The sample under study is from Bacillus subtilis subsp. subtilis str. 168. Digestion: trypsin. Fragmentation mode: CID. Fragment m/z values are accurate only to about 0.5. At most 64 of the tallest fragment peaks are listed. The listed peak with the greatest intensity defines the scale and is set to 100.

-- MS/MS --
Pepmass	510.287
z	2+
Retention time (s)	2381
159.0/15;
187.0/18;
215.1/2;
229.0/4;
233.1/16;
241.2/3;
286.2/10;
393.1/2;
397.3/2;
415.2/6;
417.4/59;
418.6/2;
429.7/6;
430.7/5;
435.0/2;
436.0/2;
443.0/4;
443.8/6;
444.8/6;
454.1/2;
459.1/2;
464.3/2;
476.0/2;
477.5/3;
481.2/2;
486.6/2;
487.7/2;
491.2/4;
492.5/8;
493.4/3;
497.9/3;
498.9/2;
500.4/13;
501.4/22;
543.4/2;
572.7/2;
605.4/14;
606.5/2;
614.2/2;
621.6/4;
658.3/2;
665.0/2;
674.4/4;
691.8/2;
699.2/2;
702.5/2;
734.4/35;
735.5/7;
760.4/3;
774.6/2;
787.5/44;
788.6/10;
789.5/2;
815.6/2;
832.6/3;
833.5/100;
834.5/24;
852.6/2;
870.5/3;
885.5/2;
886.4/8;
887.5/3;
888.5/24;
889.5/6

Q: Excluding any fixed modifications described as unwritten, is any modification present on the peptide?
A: The answer is no.

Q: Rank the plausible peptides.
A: SVVEKMITL [high]

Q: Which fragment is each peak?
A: {"y2": 233.1, "y5": 605.4, "y6": 734.4, "y7": 833.5, "y7^2+": 417.4, "b2": 187.0, "b3": 286.2, "b4": 415.2, "b5": 543.4, "b6": 674.4, "b7": 787.5, "b8": 888.5, "b8-H2O": 870.5, "a2": 159.0, "prec-H2O^2+": 501.4, "y5 isotope": 606.5, "y6 isotope": 735.5, "b7 isotope": 788.6, "y7 isotope": 834.5, "b8 isotope": 889.5}

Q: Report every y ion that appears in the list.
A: y2, y5, y6 and y7.

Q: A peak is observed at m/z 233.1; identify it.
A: The ion y2 gives the peak at m/z 233.1; it corresponds to the last 2 residues (TL), charge 1+.